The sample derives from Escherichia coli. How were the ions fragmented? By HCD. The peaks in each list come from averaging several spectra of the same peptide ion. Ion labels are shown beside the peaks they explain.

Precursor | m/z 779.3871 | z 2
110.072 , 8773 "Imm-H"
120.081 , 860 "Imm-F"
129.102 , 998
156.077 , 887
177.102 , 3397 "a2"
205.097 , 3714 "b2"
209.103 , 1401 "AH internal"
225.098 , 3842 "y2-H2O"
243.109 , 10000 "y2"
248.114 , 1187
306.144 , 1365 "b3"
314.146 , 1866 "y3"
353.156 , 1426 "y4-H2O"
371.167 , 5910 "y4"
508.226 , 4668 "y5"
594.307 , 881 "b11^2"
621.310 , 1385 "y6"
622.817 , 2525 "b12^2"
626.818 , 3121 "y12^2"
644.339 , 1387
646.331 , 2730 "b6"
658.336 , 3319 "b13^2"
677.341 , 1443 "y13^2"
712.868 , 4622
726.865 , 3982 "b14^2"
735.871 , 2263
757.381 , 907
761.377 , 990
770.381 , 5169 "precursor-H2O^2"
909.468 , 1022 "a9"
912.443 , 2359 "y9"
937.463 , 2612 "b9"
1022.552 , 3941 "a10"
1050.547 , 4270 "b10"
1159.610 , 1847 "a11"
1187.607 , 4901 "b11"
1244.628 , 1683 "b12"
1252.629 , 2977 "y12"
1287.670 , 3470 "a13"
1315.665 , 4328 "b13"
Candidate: GFTPSRPGHLHGAHS
How sure: confident
Mods: none; Calculated mass: 1556.7597 Da; Protein's organism: Escherichia coli; Residues the ladder does not order: G1-F2, P4-R6, P7-H9